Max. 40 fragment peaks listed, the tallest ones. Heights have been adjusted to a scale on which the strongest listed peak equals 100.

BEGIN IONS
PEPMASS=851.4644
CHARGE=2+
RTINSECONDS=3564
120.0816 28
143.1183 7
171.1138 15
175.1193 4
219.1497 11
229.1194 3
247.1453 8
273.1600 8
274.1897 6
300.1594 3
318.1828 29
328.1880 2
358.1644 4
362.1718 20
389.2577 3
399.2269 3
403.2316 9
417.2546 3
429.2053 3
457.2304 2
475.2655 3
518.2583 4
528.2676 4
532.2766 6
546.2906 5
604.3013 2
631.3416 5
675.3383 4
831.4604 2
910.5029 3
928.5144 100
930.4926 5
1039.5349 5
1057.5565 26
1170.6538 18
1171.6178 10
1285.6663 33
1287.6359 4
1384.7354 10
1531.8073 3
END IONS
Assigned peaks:
ion	m/z
y1	175.1193
y2	274.1897
y3	403.2316
y4	518.2583
y5	631.3416
y7	831.4604
y8	928.5144
y9	1057.5565
y10	1170.6538
y11	1285.6663
y12	1384.7354
y13	1531.8073
b2	171.1138
b3	318.1828
b4	417.2546
b5	532.2766
y8-H2O	910.5029
y9-H2O	1039.5349
a2	143.1183
a4	389.2577
internal-VF-CO	219.1497
internal-DL	229.1194
internal-VF	247.1453
internal-VDL	328.1880
internal-DLE	358.1644
internal-FVD	362.1718
internal-VDLE	457.2304
immonium F	120.0816
ID: AVFVDLEPTVIDEVR (very high, 99%)
Calculated monoisotopic mass: 1700.8985 Da
Share of listed intensity explained: 87%
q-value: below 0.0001
Residues the ladder does not order: A1-V2, T9-V10

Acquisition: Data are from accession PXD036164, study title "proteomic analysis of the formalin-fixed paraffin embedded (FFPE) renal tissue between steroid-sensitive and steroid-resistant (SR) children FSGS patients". Species of origin: Homo sapiens. The sample: material: kidney biopsy, formalin-fixed paraffin-embedded; clinical group: focal segmental glomerulosclerosis (children). Peptides were generated by digestion with trypsin. How were the spectra acquired? On Q Exactive HF, using HCD.